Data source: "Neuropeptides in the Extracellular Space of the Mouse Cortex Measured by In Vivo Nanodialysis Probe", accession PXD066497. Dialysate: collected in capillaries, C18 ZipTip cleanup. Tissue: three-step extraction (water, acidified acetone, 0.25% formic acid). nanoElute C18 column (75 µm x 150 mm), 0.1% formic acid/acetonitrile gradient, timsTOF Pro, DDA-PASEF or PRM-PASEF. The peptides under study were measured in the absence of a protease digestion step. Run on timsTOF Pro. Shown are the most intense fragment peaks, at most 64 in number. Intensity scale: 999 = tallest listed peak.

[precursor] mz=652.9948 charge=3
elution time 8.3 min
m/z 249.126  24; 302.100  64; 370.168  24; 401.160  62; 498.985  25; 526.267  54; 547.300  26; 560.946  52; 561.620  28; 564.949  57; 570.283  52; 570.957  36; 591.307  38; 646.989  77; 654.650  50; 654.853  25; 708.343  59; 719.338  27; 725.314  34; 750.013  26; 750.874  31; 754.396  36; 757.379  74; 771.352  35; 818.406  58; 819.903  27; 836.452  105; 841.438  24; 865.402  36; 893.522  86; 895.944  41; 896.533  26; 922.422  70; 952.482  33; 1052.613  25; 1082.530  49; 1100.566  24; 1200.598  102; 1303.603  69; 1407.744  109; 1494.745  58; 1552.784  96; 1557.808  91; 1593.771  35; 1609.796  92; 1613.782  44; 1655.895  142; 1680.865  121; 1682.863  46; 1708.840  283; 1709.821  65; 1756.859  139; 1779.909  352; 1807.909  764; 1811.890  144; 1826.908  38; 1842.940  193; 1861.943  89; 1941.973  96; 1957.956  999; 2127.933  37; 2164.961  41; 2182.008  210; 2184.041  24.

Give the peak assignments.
{"y(2)": 249.13, "y(5)": 591.31, "y(10)": 1200.60, "y(14)": 1655.90, "b(3)": 302.10, "b(4)": 401.16, "b(7)": 757.38, "b(10)": 1100.57, "b(13)": 1494.75, "b(14)": 1609.80, "b(15)": 1708.84, "b(16)": 1807.91, "b(10)-H2O": 1082.53, "b(16)-NH3^2+": 895.94, "a(16)": 1779.91, "p-H2O^3+": 646.99}

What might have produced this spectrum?
- DGEVIKDSKQEHKDVVM 99%